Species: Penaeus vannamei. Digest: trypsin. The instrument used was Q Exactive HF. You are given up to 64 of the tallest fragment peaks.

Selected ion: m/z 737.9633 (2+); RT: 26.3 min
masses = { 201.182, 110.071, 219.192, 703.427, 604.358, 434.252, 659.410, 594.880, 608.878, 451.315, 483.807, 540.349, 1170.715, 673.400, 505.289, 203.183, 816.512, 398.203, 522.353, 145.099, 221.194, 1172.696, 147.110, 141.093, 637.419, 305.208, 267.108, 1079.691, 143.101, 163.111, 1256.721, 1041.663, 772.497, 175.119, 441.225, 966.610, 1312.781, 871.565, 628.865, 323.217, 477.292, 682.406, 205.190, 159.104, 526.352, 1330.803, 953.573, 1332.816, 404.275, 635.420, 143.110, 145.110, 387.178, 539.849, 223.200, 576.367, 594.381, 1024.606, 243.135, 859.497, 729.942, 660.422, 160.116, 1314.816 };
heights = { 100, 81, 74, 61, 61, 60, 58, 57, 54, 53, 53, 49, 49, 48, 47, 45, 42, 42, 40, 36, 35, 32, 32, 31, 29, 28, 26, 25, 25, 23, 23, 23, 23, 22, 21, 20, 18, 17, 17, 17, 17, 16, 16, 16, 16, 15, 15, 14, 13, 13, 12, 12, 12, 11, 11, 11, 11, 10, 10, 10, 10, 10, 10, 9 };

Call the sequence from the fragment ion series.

The 2+ precursor ion, m/z 737.9633, has neutral mass 1473.912 Da.

y ladder, read from the C-terminal end, beginning with water plus a proton (19.018):
y1 451.315: +432.297 = K(+304.21)
y2 522.353: +71.038 = A
y3 659.410: +137.057 = H
y4 772.497: +113.087 = L/I
y5 871.565: +99.068 = V
y7 1041.663: +170.098 = a gap consistent with A + V, or G + L/I
Delta (MH+ - last y): 433.26 = E with the terminal +304.21

Starting from a proton (1.007), the b series reads from the N-terminus:
b1 434.252: +433.245 = E with the terminal +304.21
b2 505.289: +71.037 = A
b3 604.358: +99.069 = V
b4 703.427: +99.069 = V
b5 816.512: +113.085 = L/I
b6 953.573: +137.061 = H
b7 1024.606: +71.033 = A
Beyond the last b ion, up to the whole peptide (MH+, less water): 432.30 = K(+304.21)

Match = [+304.2054]-EAVVIHAK[+304.2054], mass (calc.) = 1473.913 Da. Telling L from I takes more than these masses.

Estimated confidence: 0.99
Ion assignments:
451.315 → y1+
522.353 → y2+
659.410 → y3+
772.497 → y4+
871.565 → y5+
1041.663 → y7+
434.252 → b1+
505.289 → b2+
604.358 → b3+
703.427 → b4+
816.512 → b5+
953.573 → b6+
477.292 → b6++
1024.606 → b7+
576.367 → a3+
110.071 → Imm-H